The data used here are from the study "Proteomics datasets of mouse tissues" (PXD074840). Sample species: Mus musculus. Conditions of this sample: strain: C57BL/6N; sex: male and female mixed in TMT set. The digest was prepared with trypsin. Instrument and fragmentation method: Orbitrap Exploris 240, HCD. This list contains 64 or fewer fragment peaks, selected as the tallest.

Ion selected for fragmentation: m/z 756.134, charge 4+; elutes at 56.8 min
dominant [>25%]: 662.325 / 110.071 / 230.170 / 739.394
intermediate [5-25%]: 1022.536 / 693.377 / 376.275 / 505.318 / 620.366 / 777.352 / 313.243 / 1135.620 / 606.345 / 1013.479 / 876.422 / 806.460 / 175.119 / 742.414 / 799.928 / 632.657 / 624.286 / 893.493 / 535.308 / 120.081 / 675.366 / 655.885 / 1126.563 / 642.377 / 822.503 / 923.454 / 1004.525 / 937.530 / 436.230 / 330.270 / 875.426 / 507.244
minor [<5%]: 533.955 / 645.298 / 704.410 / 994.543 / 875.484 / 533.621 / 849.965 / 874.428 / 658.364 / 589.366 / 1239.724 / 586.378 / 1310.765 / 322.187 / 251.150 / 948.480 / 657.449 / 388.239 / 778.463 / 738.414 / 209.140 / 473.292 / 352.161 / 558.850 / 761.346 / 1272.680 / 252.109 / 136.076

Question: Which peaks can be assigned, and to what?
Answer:
110.071,imm H
120.081,imm F
175.119,y1
230.170,tag ion
251.150,internal-LH
322.187,y2
352.161,internal-HVD
388.239,b2
436.230,y3
473.292,internal-DK[TMT6plex]
507.244,y8²⁺
533.621,y11³⁺
533.955,y11³⁺ isotope
535.308,b3
586.378,internal-DK[TMT6plex]L
606.345,b4
624.286,internal-C[Trioxidation]DK[TMT6plex]
632.657,b13³⁺
645.298,y5-NH3
662.325,y5
675.366,b5-H2O
693.377,b5
742.414,y10²⁺
761.346,internal-HC[Trioxidation]DK[TMT6plex]
777.352,y6
778.463,a6
799.928,y11²⁺
806.460,b6
875.426,y12²⁺
875.484,b7-H2O
876.422,y7
893.493,b7
948.480,b13²⁺
994.543,a8
1004.525,b8-H2O
1013.479,y8
1022.536,b8
1126.563,y9
1135.620,b9
1272.680,b10

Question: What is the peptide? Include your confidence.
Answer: [TMT6plex]-GTFASLSELHC[Trioxidation]DK[TMT6plex]LHVDPENFR - 90%

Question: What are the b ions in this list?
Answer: b2, b3, b4, b5, b6, b7, b8, b9, b10 and b13.

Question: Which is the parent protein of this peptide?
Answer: Hemoglobin subunit beta-2 (Hbb-b2, P02089), residues 84 to 105 (other genes whose proteins hold it: 5).